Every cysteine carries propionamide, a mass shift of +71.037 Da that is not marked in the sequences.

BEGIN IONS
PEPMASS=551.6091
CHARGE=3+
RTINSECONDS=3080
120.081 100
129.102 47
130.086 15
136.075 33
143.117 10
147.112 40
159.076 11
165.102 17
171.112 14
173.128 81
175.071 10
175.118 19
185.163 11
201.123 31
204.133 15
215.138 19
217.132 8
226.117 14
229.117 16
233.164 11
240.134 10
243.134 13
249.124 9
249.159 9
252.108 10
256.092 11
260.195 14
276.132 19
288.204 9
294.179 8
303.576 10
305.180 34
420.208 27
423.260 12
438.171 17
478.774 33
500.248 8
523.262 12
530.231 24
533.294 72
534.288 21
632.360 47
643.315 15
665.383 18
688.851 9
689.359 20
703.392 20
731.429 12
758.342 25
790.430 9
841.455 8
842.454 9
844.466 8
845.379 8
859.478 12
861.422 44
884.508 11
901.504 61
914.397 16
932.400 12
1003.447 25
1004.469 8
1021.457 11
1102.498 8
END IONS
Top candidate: EFDRLDSSAVLDTGK
Assignment confidence: 99%
Other contenders: none in contention
Elemental formula: C70H113N19O27
Calculated monoisotopic mass: 1651.8053 Da
Precursor mass error: +0.1 ppm
Protein match: Leucine-rich PPR motif-containing protein, mitochondrial (LRPPRC, A0AAA9SR44)
Residues: 747-761
Neutral mass: 1651.805 Da
Residues the ladder does not order: E1-F2, D3-S7
Annotation:
120.081	immonium F
533.294	y5
129.102	y1-H2O
632.360	y6
147.112	y1
305.180	y3
420.208	y4
1003.447	b9-H2O
758.342	b6-H2O
530.231	b4-H2O
703.392	y7
643.315	b5-H2O
204.133	y2
130.086	y1-NH3
932.400	b8-H2O
1021.457	b9
688.851	y13++
249.124	a2
790.430	y8
500.248	internal-DRLD
845.379	b7-H2O

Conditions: The sample under study is from Bos taurus. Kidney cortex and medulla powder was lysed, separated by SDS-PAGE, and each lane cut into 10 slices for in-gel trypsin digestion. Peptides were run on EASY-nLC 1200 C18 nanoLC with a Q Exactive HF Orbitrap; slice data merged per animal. Conditions of this sample: strain: German Holstein; material: kidney cortex and medulla; medium: total mixed ration, 15% crude protein. The digest was prepared with trypsin. What were the spectra measured on? Q Exactive HF.